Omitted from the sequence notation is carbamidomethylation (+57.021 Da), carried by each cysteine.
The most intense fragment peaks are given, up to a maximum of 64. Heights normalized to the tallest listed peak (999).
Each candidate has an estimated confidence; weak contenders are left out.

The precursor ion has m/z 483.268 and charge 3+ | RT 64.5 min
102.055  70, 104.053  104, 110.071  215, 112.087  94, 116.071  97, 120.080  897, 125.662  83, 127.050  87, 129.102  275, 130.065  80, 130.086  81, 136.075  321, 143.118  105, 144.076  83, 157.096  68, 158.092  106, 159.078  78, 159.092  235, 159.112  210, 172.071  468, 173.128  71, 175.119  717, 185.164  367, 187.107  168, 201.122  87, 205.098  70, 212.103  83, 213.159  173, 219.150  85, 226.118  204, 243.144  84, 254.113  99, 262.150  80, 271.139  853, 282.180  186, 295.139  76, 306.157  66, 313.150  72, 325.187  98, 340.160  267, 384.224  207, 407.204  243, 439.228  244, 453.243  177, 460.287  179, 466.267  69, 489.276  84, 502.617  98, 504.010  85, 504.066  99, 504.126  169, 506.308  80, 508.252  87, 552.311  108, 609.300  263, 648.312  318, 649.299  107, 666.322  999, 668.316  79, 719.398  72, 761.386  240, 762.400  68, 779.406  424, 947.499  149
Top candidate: NGVLVSVLGTTTMR
ID confidence: 99%
Modifications: none; Chemical formula: C61H110N18O20S; Intensity explained: 57%; Organism: Homo sapiens; Precursor neutral mass: 1446.782 Da; Residues the ladder does not order: N1-G2, V5-V7
Ion assignments: 666.322 y6, 271.139 b3, 175.119 y1, 172.071 b2, 779.406 y7, 185.164 VL-CO internal, 648.312 y6-H2O, 129.102 GV-CO internal, 609.300 y5, 407.204 y3, 159.112 VS-CO internal, 384.224 b4, 213.159 VL internal, 187.107 VS internal, 947.499 y9-H2O, 552.311 b6-H2O, 649.299 y6-NH3, 158.092 y1-NH3, 104.053 immonium M, 254.113 b3-NH3, 112.087 immonium R-NH3, 508.252 y4, 243.144 a3, 144.076 a2, 159.078 GT internal, 466.267 b5-NH3, 157.096 GV internal, 306.157 y2

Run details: Species listed for the study: Mycobacterium tuberculosis and Homo sapiens. Conditions of this sample: extract: FASP tryptic digest. The protease here was trypsin. Tandem mass spectra were obtained on Q Exactive by means of HCD fragmentation.